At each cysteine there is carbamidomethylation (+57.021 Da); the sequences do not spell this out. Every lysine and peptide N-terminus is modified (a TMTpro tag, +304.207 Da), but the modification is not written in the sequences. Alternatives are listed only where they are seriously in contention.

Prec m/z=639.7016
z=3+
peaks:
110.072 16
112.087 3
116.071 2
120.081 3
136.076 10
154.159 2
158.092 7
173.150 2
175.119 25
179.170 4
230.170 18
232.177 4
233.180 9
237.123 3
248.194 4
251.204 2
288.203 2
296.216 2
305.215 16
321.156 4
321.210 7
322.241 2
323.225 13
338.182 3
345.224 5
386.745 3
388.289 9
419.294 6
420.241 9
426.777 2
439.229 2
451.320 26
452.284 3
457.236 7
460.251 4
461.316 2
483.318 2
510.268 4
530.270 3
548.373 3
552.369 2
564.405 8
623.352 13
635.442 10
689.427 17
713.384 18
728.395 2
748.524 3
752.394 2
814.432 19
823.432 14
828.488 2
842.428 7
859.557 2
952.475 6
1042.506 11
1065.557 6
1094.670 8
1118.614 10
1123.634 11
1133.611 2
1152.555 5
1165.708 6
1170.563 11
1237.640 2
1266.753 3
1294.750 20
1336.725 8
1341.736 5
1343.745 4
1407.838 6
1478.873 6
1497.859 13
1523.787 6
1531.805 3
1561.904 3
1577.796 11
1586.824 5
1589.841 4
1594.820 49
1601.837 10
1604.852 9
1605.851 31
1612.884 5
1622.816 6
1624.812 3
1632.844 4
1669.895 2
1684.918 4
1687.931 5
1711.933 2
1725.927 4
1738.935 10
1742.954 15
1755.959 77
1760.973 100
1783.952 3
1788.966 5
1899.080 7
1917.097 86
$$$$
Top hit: DKLEAEIATYR - almost certain
Modified residues: only the fixed ones | Calculated mass: 1916.0864 Da | Precursor mass error: -1.8 ppm | Matched intensity: 28% | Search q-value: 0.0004 | From protein: Keratin, type I cytoskeletal 18 (KRT18, A0A9F2R497) | Organism: Python bivittatus | Measured neutral mass: 1916.083 Da
Explained peaks:
| m/z | ion |
|---|---|
| 175.12 | y1 |
| 338.18 | y2 |
| 439.23 | y3 |
| 510.27 | y4 |
| 623.35 | y5 |
| 752.39 | y6 |
| 823.43 | y7 |
| 952.48 | y8 |
| 1065.56 | y9 |
| 1497.86 | y10 |
| 420.24 | b1 |
| 426.78 | b2^2+ |
| 483.32 | b3^2+ |
| 1094.67 | b4 |
| 1165.71 | b5 |
| 1294.75 | b6 |
| 1407.84 | b7 |
| 1478.87 | b8 |
| 158.09 | y1-17 |
| 321.16 | y2-17 |
| 1561.90 | b9-18 |
| 1266.75 | a6 |
| 1917.10 | p |
| 112.09 | immonium R-17 |
| 136.08 | immonium Y |
| 305.22 | cleaved tag |

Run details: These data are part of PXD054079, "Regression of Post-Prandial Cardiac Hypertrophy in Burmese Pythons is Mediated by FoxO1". Sample organism: Python bivittatus. For digestion, trypsin was used. The peptides were measured on Q Exactive HF-X. Multiply charged fragments may be listed at their singly charged m/z, since the data were charge-deconvoluted.